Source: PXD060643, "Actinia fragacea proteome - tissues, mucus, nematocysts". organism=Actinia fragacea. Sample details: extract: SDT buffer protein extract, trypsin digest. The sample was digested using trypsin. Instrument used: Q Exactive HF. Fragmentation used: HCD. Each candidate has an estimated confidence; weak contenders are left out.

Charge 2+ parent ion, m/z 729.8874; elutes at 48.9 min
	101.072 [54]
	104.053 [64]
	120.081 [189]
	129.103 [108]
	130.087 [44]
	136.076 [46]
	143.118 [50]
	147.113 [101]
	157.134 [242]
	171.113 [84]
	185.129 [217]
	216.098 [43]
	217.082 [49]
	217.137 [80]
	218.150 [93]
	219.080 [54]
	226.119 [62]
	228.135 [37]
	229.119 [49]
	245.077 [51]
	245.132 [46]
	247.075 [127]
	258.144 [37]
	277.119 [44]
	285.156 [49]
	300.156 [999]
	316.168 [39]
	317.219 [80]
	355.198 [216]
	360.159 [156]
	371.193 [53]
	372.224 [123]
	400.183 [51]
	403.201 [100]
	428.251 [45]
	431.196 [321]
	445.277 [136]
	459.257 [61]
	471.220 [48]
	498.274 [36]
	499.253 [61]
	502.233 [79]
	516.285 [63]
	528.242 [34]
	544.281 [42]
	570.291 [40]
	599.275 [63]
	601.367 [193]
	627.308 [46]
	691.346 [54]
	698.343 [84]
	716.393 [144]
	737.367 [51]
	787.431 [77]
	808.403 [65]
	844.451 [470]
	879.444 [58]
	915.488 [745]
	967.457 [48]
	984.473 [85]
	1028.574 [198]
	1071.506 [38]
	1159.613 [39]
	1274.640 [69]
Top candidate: ALDMIAGAN(deam)GVQVAK
Conf.: firm, 99%
Not ruled out: n/a
Theoretical neutral mass: 1457.7548 Da
Precursor error: +3.7 ppm
Intensity explained: 75%
Cleavages seen: 12 of 14
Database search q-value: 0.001
Measured neutral mass: 1457.760 Da
Peak assignments: y1 147.113, y2 218.150, y3 317.219, y4 445.277, y6 601.367, y7 716.393, y8 787.431, y9 844.451, y10 915.488, y11 1028.574, y12 1159.613, y13 1274.640, b2 185.129, b3 300.156, b4 431.196, b5 544.281, y1-H2O 129.103, y1-NH3 130.087, y4-NH3 428.251, a2 157.134, a4 403.201, a5 516.285, internal-VA-CO 143.118, internal-VA 171.113, internal-MI-CO 217.137, internal-DM-CO 219.080, internal-VQ 228.135, internal-LD 229.119, internal-MI 245.132, internal-DM 247.075, internal-GVQ 285.156, internal-MIA 316.168, internal-LDM 360.159, internal-N(deam)GVQ 400.183, immonium Q 101.072, immonium M 104.053